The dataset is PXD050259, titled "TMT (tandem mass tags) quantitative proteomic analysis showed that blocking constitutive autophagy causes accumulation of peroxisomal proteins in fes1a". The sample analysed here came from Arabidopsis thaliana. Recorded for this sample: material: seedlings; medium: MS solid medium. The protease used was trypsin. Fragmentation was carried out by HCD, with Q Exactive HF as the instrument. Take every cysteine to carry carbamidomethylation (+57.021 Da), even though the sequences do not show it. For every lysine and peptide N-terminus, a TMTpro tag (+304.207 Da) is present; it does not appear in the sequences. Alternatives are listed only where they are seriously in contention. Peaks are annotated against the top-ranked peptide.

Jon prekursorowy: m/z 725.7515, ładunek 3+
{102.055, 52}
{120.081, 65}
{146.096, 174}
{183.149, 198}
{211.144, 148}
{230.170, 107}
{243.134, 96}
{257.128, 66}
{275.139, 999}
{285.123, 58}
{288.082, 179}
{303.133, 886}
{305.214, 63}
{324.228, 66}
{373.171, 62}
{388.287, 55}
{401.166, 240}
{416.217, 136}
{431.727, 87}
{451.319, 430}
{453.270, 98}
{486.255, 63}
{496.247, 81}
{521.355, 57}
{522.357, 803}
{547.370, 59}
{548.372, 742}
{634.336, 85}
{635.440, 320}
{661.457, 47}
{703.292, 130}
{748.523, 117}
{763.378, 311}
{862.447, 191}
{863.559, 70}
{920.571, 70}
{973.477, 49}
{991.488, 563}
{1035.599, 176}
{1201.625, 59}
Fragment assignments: 451.319 (y1+ +K), 548.372 (y2+ +P), 661.457 (y3+ +L), 634.336 (b3+ +EAE), 763.378 (b4+ +E), 862.447 (b5+ +V), 991.488 (b6+ +E), 1201.625 (b8+ +PI), 973.477 (b6-H2O+), 324.228 (int PIL), 453.270 (int EPIL), 102.055 (immonium E), 305.214 (whole tag)
Putative peptide: EAEEVEPILEALPK
Certainty: 0.99
Also possible: nothing close
Modified residues: only the fixed ones
Monoisotopic mass: 2174.2331 Da
Explained intensity: 33%
Cleavages seen: 8 of 13
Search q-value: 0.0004
Residues the ladder does not order: E1-E3, P7-I8, L9-A11